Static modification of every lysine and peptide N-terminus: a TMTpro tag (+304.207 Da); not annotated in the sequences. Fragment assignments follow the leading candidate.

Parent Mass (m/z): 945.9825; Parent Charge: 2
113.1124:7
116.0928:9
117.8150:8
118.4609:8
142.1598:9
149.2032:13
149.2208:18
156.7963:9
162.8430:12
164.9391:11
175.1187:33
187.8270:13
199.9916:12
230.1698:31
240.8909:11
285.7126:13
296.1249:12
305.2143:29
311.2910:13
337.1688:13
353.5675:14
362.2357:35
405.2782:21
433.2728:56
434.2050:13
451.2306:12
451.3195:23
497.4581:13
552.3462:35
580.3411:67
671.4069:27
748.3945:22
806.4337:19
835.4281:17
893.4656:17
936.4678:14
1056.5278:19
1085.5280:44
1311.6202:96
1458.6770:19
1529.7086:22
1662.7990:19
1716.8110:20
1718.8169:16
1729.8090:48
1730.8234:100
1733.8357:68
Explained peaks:
175.1187 → y1+
305.2143 → tag ion
362.2357 → b1+
405.2782 → a2+
433.2728 → b2+
434.2050 → y3-NH3+
451.2306 → y3+
552.3462 → a3+
580.3411 → b3+
748.3945 → y6+
806.4337 → b5+
835.4281 → y7+
893.4656 → b6+
1056.5278 → b7+
1085.5280 → y9+
1311.6202 → y11+
1458.6770 → y12+
1529.7086 → y13+
1716.8110 → b13+
Possible identities:
1. GAFPESYSPTVFER - 0.99
Modifications: only the fixed ones
Molecular formula: C81[13C]7H128N18[15N]2O26
Calculated monoisotopic mass: 1889.9484 Da
Precursor mass error: +1.1 ppm
Backbone bonds with an ion: 9 of 13
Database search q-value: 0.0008
Taxon: Mus musculus
Observed mass: 1889.950 Da
Residues the ladder does not order: P4-E5, P9-V11, F12-E13

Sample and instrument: Material from Mus musculus was analysed. Experimental condition: strain: C57BL/6J; genotype: wild type; mixed in run: ages 6, 15, 24 and 30 months. The sample was digested using trypsin. Mass spectrometer: Orbitrap Fusion Lumos.